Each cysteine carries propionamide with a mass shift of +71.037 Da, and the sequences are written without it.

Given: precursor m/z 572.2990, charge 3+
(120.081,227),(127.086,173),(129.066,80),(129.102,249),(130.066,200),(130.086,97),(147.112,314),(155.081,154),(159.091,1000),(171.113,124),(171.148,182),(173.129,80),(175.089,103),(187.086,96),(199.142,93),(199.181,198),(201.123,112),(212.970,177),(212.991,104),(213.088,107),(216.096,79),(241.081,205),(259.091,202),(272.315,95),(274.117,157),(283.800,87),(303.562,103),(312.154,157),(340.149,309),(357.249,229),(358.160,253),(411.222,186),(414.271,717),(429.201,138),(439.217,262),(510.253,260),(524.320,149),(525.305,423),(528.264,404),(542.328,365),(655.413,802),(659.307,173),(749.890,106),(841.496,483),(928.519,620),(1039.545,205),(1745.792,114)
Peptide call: EEVVAMQSWLQGPLK
Confidence: firm, 99%
Modified residues: none | Monoisotopic mass: 1713.8760 Da | Explained intensity: 77% | Cleavages seen: 11 of 14 | Residues the ladder does not order: V4-A5, P13-L14
Identified fragments:
127.086	internal GP-CO
129.102	y1-H2O+
130.086	y1-NH3+
147.112	y1+
155.081	internal GP
159.091	Imm-W
171.113	internal VA
171.148	internal VV-CO
199.142	internal VV
216.096	internal QS
241.081	b2-H2O+
259.091	b2+
274.117	internal SW
340.149	b3-H2O+
357.249	y3+
358.160	b3+
414.271	y4+
439.217	b4-H2O+
510.253	b5-H2O+
525.305	y5-NH3+
528.264	b5+
542.328	y5+
655.413	y6+
659.307	b6+
841.496	y7+
928.519	y8+
1039.545	y9-NH3+

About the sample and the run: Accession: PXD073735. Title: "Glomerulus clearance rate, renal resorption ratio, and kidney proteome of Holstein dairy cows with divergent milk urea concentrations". Sample: Bos taurus. Proteins were proteolysed with trypsin. Recorded on Q Exactive HF.